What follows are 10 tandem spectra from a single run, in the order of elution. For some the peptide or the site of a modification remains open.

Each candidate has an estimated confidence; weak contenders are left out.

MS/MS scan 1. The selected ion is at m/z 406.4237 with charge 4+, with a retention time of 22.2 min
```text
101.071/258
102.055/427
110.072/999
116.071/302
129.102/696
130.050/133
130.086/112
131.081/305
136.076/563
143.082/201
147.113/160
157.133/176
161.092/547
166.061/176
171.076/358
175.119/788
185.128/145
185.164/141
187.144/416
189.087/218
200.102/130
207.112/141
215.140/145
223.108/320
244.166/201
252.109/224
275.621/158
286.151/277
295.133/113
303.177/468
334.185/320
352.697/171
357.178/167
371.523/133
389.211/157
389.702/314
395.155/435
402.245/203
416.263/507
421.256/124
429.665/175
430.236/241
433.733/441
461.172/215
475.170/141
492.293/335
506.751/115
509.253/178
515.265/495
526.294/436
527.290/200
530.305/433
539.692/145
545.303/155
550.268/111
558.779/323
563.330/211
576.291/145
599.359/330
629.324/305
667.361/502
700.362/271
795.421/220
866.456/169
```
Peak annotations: 101.071 immonium Q, 102.055 immonium E, 110.072 immonium H, 175.119 y1, 252.109 b3, 286.151 y2-17, 303.177 y2, 395.155 b10^2, 416.263 y3, 475.170 b11^2, 527.290 y4-18, 539.692 b12^2, 545.303 y4
Proposed peptide: GGHGGGGHGDC(cam)EELQR 90%
Formula: C62H95N25O25S
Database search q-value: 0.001
Taxon: Mus musculus
Measured neutral mass: 1621.666 Da

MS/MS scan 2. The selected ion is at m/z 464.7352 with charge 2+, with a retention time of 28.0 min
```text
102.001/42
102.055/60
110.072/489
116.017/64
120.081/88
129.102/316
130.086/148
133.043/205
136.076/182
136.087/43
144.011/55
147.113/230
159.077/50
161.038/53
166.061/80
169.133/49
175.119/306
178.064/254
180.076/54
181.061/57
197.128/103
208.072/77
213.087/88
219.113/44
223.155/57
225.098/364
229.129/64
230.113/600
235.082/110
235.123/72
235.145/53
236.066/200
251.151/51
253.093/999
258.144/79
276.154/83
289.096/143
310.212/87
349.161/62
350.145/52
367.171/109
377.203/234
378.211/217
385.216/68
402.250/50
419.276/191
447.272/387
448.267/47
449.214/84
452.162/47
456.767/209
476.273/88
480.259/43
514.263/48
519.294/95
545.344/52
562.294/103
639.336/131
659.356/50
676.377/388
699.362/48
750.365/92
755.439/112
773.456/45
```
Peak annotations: 110.072 immonium H, 213.087 y2-17, 225.098 a2, 230.113 y2, 235.082 b2-18, 253.093 b2, 310.212 internal PVI, 349.161 y3-18, 350.145 b3, 367.171 y3, 447.272 internal HPVI, 449.214 b4, 480.259 y4, 562.294 b5, 659.356 y6-17, 676.377 y6, 699.362 b6
Proposed peptide: DHPVIHPN 95%
Formula: C41H61N13O12
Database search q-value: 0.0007
Taxon: Mus musculus
Measured neutral mass: 927.456 Da

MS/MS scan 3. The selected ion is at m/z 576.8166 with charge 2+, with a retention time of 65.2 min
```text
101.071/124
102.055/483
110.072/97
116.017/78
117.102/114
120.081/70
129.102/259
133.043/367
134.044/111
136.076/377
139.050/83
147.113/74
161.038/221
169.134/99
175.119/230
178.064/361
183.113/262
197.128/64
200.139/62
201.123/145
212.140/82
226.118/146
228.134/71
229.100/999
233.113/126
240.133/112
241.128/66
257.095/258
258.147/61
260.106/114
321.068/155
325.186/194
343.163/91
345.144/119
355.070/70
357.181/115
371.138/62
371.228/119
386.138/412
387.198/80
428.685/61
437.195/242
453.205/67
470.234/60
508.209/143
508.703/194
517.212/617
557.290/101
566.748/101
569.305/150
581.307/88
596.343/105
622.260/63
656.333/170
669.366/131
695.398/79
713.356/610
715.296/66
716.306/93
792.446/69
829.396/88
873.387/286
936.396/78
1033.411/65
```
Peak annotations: 101.071 immonium Q, 102.055 a1, 134.044 y1, 233.113 y2, 240.133 b2-18, 258.147 b2, 343.163 y3-18, 371.228 b3, 557.290 y5, 596.343 b5, 792.446 b7
Proposed peptide: EKLPQPVQVD 70%; alternatively another sequence or form 30%
Measured neutral mass: 1151.619 Da

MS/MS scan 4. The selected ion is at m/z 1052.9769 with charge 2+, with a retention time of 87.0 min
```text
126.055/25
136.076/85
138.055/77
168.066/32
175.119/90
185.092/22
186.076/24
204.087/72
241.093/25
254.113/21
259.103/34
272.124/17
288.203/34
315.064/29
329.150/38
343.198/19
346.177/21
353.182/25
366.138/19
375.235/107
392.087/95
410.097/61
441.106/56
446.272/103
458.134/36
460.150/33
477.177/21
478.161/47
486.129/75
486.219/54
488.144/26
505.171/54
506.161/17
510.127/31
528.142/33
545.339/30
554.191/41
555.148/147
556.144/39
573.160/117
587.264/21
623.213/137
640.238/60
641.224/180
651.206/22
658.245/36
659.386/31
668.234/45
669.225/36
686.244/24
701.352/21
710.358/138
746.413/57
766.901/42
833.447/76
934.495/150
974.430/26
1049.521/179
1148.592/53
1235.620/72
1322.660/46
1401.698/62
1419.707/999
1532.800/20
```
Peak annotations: 136.076 immonium Y, 175.119 y1, 185.092 internal PS, 241.093 internal GNS-18, 254.113 internal PSS-18, 259.103 internal GNS, 272.124 internal PSS, 288.203 y2, 315.064 b2, 375.235 y3, 410.097 internal C(triox)GNS, 446.272 y4, 458.134 a4, 486.129 b4, 486.219 internal PSSVD, 545.339 y5, 555.148 b5-18, 573.160 b5, 587.264 internal PSSVDT, 658.245 a6, 659.386 y6, 668.234 b6-18, 669.225 b6-17, 686.244 b6, 701.352 y14-18^2, 710.358 y14^2, 746.413 y7, 766.901 y15^2, 833.447 y8, 934.495 y9, 1049.521 y10, 1148.592 y11, 1235.620 y12, 1322.660 y13, 1401.698 y14-18, 1419.707 y14, 1532.800 y15
Proposed peptide: YC(triox)GNSIPSSVDTSSNVASIR 90%
Formula: C84H137N25O36S
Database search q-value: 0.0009
Taxon: Mus musculus
Measured neutral mass: 2103.939 Da

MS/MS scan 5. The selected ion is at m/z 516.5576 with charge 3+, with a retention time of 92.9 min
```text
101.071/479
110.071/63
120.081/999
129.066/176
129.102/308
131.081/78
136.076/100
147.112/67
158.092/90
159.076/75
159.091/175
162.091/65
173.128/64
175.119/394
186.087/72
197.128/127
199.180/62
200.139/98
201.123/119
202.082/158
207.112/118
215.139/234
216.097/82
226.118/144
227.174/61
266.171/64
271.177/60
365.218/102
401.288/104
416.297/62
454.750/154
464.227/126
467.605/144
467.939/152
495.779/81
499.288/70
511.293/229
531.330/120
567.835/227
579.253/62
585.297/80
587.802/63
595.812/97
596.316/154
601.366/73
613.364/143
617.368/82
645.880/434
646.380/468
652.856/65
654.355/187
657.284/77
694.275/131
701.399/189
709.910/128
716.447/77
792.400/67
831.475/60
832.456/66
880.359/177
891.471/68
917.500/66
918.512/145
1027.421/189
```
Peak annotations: 101.071 immonium Q, 120.081 immonium F, 129.102 y1-18, 147.112 y1, 159.091 immonium W, 207.112 a2, 464.227 y3, 579.253 y4, 657.284 y10^2, 694.275 y5, 880.359 y6, 1027.421 y7
Proposed peptide: FSASQFWDDC(cam)R(cit)K 75%; alternatively another sequence or form 25%
Measured neutral mass: 1546.651 Da

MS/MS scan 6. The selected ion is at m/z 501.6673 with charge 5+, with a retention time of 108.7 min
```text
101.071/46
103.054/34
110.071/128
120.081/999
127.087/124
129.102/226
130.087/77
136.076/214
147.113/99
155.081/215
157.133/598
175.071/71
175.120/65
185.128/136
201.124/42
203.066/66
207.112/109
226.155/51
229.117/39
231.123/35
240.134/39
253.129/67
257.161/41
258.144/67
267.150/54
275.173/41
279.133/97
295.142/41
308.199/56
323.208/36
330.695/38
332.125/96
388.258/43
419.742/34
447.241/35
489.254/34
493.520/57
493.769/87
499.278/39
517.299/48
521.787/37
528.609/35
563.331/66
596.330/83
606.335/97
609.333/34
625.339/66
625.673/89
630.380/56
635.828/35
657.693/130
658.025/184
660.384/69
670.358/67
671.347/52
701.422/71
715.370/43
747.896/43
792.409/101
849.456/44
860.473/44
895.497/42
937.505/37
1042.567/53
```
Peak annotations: 101.071 immonium Q, 110.071 immonium H, 120.081 immonium F, 127.087 internal PG-28, 129.102 y1-18, 130.087 y1-17, 147.113 y1, 155.081 internal PG, 157.133 a2, 175.071 internal DS-28, 185.128 b2, 201.124 internal LD-28, 203.066 internal DS, 226.155 internal PK, 229.117 internal LD, 257.161 y2-18, 258.144 y2-17, 275.173 y2, 323.208 internal PPK, 388.258 y3, 419.742 y7^2, 517.299 y4, 521.787 y9^2, 606.335 y15^3, 625.339 y16^3, 625.673 y16^3+i, 630.380 y5, 657.693 y17^3, 658.025 y17^3+i, 670.358 y11-18^2, 701.422 y6, 747.896 y12^2, 860.473 y14^2, 895.497 y8, 937.505 y16^2, 1042.567 y9
Proposed peptide: ALDSFPGPPKHW(ox)LFGHALEIQK 55%; alternatively ALDSFPGPPKH(ox)WLFGHALEIQK 15%; alternatively another sequence or form 30%
Too few site-determining ions to place the modification firmly.
Measured neutral mass: 2503.300 Da

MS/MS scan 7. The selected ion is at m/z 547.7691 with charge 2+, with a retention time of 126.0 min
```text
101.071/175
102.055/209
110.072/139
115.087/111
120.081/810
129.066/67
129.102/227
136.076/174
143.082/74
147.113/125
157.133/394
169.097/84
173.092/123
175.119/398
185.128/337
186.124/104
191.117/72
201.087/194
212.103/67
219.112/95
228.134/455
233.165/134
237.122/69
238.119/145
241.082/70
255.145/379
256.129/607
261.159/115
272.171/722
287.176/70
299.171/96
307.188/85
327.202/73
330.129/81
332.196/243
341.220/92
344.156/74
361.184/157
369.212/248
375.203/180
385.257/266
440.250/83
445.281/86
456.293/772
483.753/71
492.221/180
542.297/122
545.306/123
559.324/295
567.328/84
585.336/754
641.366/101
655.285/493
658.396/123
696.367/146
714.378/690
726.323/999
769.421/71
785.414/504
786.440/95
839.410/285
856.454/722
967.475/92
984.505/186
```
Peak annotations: 102.055 immonium E, 136.076 immonium Y, 175.119 y1, 228.134 a2, 238.119 b2-18, 256.129 b2, 341.220 a3, 344.156 y3-17, 361.184 y3, 369.212 b3, 440.250 b4, 492.221 y4, 655.285 y5, 726.323 y6, 839.410 y7
Proposed peptide: (fo)-NLLAYMGER 85%; alternatively another sequence or form 15%
Formula: C47H75N13O15S
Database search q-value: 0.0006
Taxon: Mus musculus
Measured neutral mass: 1093.524 Da

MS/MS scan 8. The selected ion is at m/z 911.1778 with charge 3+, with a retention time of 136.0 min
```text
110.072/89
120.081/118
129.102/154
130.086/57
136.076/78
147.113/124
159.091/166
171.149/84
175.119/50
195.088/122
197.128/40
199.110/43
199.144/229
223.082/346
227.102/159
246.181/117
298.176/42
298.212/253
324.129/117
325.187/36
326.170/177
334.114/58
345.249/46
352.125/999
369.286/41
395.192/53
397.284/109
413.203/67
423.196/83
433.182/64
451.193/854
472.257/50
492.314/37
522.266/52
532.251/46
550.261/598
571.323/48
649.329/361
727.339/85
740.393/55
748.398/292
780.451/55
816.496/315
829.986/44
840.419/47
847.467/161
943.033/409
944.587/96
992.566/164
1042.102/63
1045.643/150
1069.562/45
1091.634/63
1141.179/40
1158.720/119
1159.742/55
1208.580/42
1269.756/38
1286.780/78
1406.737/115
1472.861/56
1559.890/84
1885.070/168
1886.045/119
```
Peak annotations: 110.072 immonium H, 120.081 immonium F, 129.102 y1-18, 130.086 y1-17, 147.113 y1, 159.091 immonium W, 171.149 internal VV-28, 195.088 a2, 197.128 internal VP, 199.144 internal VV, 223.082 b2, 227.102 internal PE, 246.181 y2, 298.212 internal VVV, 324.129 a3, 325.187 internal PLN, 326.170 internal VPE, 334.114 b3-18, 345.249 y3, 352.125 b3, 413.203 internal PEVS, 423.196 a4, 433.182 b4-18, 451.193 b4, 472.257 internal PLNF, 492.314 y4, 522.266 a5, 532.251 b5-18, 550.261 b5, 571.323 internal PLNFV, 649.329 b6, 727.339 internal PEVSWQ, 748.398 b7, 780.451 y13^2, 816.496 y7, 829.986 y14^2, 847.467 b8, 943.033 y16^2, 944.587 y8, 992.566 y17^2, 1042.102 y18^2, 1045.643 y9, 1091.634 y19^2, 1158.720 y10, 1269.756 y11-17, 1286.780 y11, 1472.861 y12, 1559.890 y13, 1885.070 y16
Proposed peptide: (fo)-GHEVVVVVPEVSWQLTKPLNFVVK 90%
Formula: C129H203N31O34
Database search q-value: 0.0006
Taxon: Mus musculus
Measured neutral mass: 2730.512 Da

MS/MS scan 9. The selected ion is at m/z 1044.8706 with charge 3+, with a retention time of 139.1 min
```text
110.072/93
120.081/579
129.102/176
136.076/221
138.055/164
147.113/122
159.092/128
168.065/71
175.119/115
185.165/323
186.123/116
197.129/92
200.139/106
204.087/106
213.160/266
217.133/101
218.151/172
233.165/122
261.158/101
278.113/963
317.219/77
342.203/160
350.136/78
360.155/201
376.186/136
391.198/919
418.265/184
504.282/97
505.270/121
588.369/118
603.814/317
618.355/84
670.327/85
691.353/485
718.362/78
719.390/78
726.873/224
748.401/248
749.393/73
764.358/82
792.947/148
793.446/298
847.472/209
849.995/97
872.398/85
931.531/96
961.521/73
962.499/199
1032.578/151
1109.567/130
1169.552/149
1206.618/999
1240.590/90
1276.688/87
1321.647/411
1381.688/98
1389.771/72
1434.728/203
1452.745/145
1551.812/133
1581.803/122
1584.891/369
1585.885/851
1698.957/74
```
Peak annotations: 120.081 immonium F, 129.102 y1-18, 136.076 immonium Y, 147.113 y1, 185.165 a2, 200.139 y2-18, 213.160 b2, 218.151 y2, 233.165 internal FL-28, 261.158 internal FL, 317.219 y3, 342.203 b3, 350.136 internal SFD, 360.155 internal DPF, 376.186 internal FLD, 418.265 y4, 505.270 b4, 588.369 y6, 603.814 y11^2, 618.355 b5, 691.353 b11^2, 718.362 b12-17^2, 726.873 b12^2, 748.401 y7, 847.472 y8, 931.531 b7, 962.499 y9, 1032.578 b8, 1109.567 y10, 1206.618 y11, 1321.647 y12, 1381.688 b11, 1434.728 y13, 1452.745 b12, 1551.812 b13, 1581.803 y14
Proposed peptide: LVEYLK(cam)QTSFDAVFLDPFDVC(cam)GLTVAK 70%; alternatively another sequence or form 30%
Measured neutral mass: 3131.590 Da

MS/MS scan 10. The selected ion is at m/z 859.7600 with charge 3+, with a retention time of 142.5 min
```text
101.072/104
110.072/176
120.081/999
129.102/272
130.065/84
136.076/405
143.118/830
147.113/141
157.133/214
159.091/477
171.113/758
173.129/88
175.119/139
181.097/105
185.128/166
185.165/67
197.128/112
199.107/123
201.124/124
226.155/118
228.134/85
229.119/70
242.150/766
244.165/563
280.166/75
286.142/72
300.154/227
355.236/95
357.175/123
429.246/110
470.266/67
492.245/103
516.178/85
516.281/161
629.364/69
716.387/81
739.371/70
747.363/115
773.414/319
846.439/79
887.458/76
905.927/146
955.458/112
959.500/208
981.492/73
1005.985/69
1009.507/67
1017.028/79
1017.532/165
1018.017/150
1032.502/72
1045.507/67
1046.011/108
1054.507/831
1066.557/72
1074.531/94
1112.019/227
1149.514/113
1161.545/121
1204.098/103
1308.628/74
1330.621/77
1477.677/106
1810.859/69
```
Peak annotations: none made
Proposed peptide: unidentified
Measured neutral mass: 2576.258 Da

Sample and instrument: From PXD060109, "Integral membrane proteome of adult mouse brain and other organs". Source organism: Mus musculus. Sample conditions: genotype: wild type; material: kidney; extract: integral membrane fraction (carbonate-extracted); time: adult. Digestion: trypsin.